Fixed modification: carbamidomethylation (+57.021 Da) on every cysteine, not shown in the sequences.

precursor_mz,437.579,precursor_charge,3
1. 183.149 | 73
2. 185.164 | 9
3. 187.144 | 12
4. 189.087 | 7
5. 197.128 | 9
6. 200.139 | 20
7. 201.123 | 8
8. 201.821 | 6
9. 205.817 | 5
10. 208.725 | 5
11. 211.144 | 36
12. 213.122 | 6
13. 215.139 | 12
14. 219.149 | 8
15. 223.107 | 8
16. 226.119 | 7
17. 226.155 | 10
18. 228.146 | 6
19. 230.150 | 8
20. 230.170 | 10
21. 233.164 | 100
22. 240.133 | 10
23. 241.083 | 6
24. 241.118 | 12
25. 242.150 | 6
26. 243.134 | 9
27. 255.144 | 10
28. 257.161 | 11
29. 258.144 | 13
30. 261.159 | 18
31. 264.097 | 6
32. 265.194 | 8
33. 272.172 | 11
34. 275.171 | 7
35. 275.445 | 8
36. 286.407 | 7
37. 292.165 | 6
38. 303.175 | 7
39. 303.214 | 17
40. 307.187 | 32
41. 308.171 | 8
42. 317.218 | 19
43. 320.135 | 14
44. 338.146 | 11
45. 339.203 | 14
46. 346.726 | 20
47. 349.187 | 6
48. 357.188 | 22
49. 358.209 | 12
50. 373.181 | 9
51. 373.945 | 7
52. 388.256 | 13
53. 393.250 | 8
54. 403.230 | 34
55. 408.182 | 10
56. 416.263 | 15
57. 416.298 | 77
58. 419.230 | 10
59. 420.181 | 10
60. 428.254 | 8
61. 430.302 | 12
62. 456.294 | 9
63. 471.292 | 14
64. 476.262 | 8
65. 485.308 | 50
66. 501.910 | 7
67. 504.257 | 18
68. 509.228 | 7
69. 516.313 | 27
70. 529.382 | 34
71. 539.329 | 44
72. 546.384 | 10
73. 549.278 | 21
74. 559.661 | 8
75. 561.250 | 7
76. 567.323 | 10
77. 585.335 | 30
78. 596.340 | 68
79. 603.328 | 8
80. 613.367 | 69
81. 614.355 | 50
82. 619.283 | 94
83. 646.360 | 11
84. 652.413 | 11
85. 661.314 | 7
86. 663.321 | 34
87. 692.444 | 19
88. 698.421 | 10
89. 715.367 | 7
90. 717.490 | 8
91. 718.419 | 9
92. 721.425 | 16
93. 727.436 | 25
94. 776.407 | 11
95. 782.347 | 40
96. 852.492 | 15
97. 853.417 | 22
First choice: RAEFDYLLKR
Match probability: 0.99
PTMs: none | Chemical formula: C60H95N17O16 | Explained intensity: 22% | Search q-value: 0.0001 | Protein match: Elongation factor G, mitochondrial (MEF1, G0SBX5) | Organism: Chaetomium thermophilum | Observed mass: 1309.715 Da | Residues whose order the peaks leave open: R1-A2, K9-R10
Peak annotations:
  303.21 y2
  416.30 y3
  529.38 y4
  265.19 y4²⁺
  692.44 y5
  346.73 y5²⁺
  228.15 b2
  357.19 b3
  504.26 b4
  619.28 b5
  782.35 b6
  200.14 y3-NH3²⁺
  476.26 a4

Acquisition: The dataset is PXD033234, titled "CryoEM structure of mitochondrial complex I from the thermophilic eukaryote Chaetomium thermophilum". The sample is from Thermochaetoides thermophila. Experimental condition: material: purified mitochondrial complex I. Proteins were proteolysed with trypsin. Note that the data were acquired on Orbitrap Fusion Lumos with HCD fragmentation.